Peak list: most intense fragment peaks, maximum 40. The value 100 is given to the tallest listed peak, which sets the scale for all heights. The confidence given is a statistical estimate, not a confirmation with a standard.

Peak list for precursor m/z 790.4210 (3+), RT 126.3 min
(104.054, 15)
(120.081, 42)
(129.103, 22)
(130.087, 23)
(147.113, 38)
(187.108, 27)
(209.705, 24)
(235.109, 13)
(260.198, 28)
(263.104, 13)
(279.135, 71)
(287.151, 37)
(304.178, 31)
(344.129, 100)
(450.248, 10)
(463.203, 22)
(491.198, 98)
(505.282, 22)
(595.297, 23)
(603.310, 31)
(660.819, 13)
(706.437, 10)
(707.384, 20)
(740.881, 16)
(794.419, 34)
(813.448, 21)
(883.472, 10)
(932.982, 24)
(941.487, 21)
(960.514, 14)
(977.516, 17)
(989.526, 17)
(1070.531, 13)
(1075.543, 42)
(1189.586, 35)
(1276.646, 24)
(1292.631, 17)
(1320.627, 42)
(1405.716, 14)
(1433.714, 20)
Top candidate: RAASTVGLGGTDLSGHVVGELLPY (0.60) or none of these (0.40)
Observed mass: 2368.241 Da
Fragment matches: 279.135 [y2]; 740.881 [b16++]; 932.982 [b20++]; 989.526 [b21++]

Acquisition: The sample was taken from Drosophila melanogaster. Digestion was done with trypsin. Ions fragmented via HCD.